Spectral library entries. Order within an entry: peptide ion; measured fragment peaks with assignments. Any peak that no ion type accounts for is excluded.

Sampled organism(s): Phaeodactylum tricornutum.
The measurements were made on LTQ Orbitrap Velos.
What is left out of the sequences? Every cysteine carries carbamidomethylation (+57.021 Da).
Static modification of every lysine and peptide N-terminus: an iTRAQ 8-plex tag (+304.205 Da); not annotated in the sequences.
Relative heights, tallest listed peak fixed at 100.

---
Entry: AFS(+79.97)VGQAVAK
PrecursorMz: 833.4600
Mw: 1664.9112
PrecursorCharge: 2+
msms:
  376.25: 1.9  # b1
  451.31: 1.9  # y1
  522.35: 1.9  # y2
  523.31: 1.4  # b2
  592.33: 2.0  # b3-H3PO4
  691.40: 2.6  # b4-H3PO4
  784.47: 100.0  # prec-H3PO4++
  877.54: 3.1  # y6
  976.60: 1.6  # y7
  1045.63: 1.1  # y8-H3PO4
  1046.58: 1.1  # b8-H3PO4
  1144.56: 1.4  # b8
  1192.69: 2.0  # y9-H3PO4
Posterior probability: 0.99

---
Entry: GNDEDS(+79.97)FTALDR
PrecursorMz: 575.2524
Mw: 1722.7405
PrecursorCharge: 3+
msms:
  102.05: 35.4  # imm E
  145.10: 8.1  # int. TA-CO
  158.09: 13.2  # y1-NH3
  173.09: 8.0  # int. TA
  175.12: 96.6  # y1
  217.08: 10.1  # int. DE-CO
  245.08: 8.9  # int. DE
  273.12: 15.7  # y2-NH3
  290.15: 29.3  # y2
  362.23: 40.6  # b1
  386.20: 8.3  # y3-NH3
  396.20: 12.1  # y7-H3PO4++
  403.23: 46.8  # y3
  404.22: 8.1  # y3 isotope
  474.27: 96.8  # y4
  476.27: 50.7  # b2
  557.30: 8.7  # y5-H2O
  591.30: 100.0  # b3
  720.35: 30.5  # b4
  722.38: 16.8  # y6
  791.40: 10.8  # y7-H3PO4
  835.37: 21.3  # b5
  904.39: 41.6  # b6-H3PO4
  906.43: 54.6  # y8-H3PO4
  1035.48: 9.2  # y9-H3PO4
  1051.46: 6.6  # b7-H3PO4
Posterior probability: 0.95

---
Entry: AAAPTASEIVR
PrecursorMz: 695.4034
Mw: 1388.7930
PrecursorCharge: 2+
msms:
  112.09: 16.3  # imm R-NH3
  158.09: 19.3  # y1-NH3
  175.12: 100.0  # y1
  252.13: 25.8  # int. APT-H2O
  257.16: 19.0  # y2-NH3
  270.14: 10.7  # int. APT
  274.19: 9.7  # y2
  288.12: 8.7  # int. ASE
  305.21: 16.0  # whole tag
  348.25: 8.8  # a1
  357.17: 14.6  # int. PTAS
  376.25: 78.1  # b1
  387.27: 23.8  # y3
  419.29: 11.6  # a2
  447.28: 48.2  # b2
  486.22: 22.1  # int. PTASE
  518.32: 29.6  # b3
  599.30: 12.6  # int. PTASEI
  603.34: 11.0  # y5
  674.38: 8.8  # y6
  872.48: 41.1  # y8
  943.51: 15.5  # y9
  1014.55: 39.2  # y10
Posterior probability: 0.99

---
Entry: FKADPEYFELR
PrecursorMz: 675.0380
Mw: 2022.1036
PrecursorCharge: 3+
msms:
  136.08: 6.2  # imm Y
  158.09: 3.2  # y1-NH3
  175.12: 12.5  # y1
  227.10: 4.2  # int. PE
  288.20: 16.6  # y2
  305.22: 4.5  # whole tag
  390.16: 3.3  # int. PEY
  442.79: 3.6  # b2++
  452.28: 10.4  # b1
  478.31: 6.3  # b3++
  535.82: 88.4  # b4++
  619.37: 2.9  # int. KAD
  648.87: 5.6  # b6++
  727.38: 10.6  # y5
  730.40: 4.3  # b7++
  786.42: 6.0  # y10++
  803.94: 3.1  # b8++
  804.44: 3.4  # b8++ isotope
  856.41: 3.7  # y6
  859.96: 41.9  # b9-NH3++
  868.46: 6.8  # b9++
  936.44: 4.1  # y7-NH3
  953.47: 100.0  # y7
  1068.49: 4.1  # y8
  1070.65: 3.4  # b4
  1139.54: 9.6  # y9
Posterior probability: 0.99

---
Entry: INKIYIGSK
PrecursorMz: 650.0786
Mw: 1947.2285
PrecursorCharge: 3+
msms:
  136.08: 42.2  # imm Y
  305.20: 24.2  # whole tag
  418.29: 45.8  # b1
  451.31: 41.5  # y1
  482.82: 73.9  # b3++
  532.33: 22.3  # b2
  538.35: 17.5  # y2
  539.36: 80.0  # b4++
  595.37: 100.0  # y3
  620.89: 85.6  # b5++
  660.43: 12.2  # int. NKI
  677.44: 45.5  # b6++
  708.45: 39.0  # y4
  765.97: 46.4  # y8++
  871.51: 68.4  # y5
  984.59: 17.5  # y6
Posterior probability: 0.99